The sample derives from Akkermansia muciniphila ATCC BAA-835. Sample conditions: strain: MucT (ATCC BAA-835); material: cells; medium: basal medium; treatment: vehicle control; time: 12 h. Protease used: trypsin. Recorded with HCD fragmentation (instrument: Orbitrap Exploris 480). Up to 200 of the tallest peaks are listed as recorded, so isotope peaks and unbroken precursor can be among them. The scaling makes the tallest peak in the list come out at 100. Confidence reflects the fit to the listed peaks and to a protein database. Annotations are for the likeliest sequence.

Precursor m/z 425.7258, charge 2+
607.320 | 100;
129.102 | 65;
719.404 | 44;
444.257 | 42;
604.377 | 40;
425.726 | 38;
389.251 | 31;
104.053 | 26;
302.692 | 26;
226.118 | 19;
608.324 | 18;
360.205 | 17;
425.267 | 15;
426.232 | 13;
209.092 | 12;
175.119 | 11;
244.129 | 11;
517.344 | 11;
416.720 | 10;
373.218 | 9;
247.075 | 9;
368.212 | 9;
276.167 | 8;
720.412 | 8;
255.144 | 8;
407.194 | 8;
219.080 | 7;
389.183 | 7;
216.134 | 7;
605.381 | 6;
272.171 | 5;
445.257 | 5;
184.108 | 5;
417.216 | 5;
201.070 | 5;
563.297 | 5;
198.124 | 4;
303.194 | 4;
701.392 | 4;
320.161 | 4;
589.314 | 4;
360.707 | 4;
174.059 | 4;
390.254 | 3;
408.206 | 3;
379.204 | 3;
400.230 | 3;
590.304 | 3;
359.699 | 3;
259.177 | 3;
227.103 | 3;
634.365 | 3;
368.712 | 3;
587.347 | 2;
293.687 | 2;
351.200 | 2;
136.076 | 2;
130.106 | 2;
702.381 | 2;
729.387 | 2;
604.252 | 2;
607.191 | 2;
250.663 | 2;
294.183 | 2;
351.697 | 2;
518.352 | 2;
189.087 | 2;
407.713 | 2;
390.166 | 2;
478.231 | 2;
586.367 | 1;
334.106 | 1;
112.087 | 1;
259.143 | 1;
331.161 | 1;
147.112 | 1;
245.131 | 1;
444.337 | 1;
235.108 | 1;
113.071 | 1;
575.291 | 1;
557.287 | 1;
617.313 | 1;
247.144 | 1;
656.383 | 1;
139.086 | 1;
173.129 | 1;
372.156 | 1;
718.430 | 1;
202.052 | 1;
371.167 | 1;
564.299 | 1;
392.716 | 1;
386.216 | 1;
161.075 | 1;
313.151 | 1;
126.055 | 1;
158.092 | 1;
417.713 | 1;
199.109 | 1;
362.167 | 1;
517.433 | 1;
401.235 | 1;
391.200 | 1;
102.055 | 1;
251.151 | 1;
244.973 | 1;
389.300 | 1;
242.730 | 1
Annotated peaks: 175.12: y1 | 276.17: y2 | 389.25: y3 | 517.34: y4 | 259.18: y4++ | 604.38: y5 | 302.69: y5++ | 719.40: y6 | 360.21: y6++ | 247.08: b2 | 334.11: b3 | 575.29: b5 | 158.09: y1-NH3 | 259.14: y2-NH3 | 250.66: y4-NH3++ | 586.37: y5-H2O | 587.35: y5-NH3 | 293.69: y5-H2O++ | 701.39: y6-H2O | 702.38: y6-NH3 | 351.20: y6-H2O++ | 351.70: y6-NH3++ | 219.08: a2 | 416.72: p-H2O++ | 417.22: p-NH3++ | 425.73: p++ | 198.12: int(SK-H2O) | 216.13: int(SK) | 313.15: int(DSK-H2O) | 331.16: int(DSK) | 104.05: immonium M | 112.09: immonium R-NH3 | 303.19: y5++ M+1 | 360.71: y6++ M+1 | 390.25: y3 M+1 | 518.35: y4 M+1 | 605.38: y5 M+1 | 720.41: y6 M+1
Ranking:
1) MDSKITR | very high
Mods: none | Chemical formula: C34H63N11O12S | Calculated monoisotopic mass: 849.4378 Da | Precursor mass error: -0.9 ppm | Cleavages seen: 6 of 6 | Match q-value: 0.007 | Species: Akkermansia muciniphila | Precursor neutral mass: 849.437 Da | Residues whose order the peaks leave open: none